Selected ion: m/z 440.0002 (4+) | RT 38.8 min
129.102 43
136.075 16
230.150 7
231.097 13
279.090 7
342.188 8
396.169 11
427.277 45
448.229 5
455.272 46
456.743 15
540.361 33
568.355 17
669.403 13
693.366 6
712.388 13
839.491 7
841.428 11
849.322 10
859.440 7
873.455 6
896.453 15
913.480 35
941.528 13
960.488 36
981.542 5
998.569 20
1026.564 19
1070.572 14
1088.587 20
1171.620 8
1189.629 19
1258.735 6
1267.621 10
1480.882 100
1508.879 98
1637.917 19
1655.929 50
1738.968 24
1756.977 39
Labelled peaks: 1480.882 is a14; 1508.879 is b14; 455.272 is b5; 427.277 is a5; 1756.977 is precursor; 960.488 is y8; 540.361 is a6; 1088.587 is y9; 1637.917 is b15; 1189.629 is y10; 568.355 is b6; 1070.572 is y9-H2O; 669.403 is b7; 231.097 is y2-H2O; 342.188 is b4; 1171.620 is y10-H2O; 1258.735 is b12; 873.455 is y7
Proposed sequence: GGRAIITKSFARIHET, high, 99%
Modifications: none | Error: -1.5 ppm | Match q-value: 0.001 | Source protein: Aconitate hydratase, mitochondrial (ACO2, Q99798) | Residues: 682-697 | Taxon: Homo sapiens

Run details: The study covers Homo sapiens and Human immunodeficiency virus 1. Sample conditions: strain: CD4.221-C*12:02; material: B lymphoblastoid cells; treatment: HIV-1 NL4-3 infection; genotype: virus wild type; time: 3 days post infection; extract: HLA class I peptides (W6/32 immunoprecipitation); fraction: odd fraction pool. Sample preparation did not include digestion with a protease. MS/MS acquired on Q Exactive HF.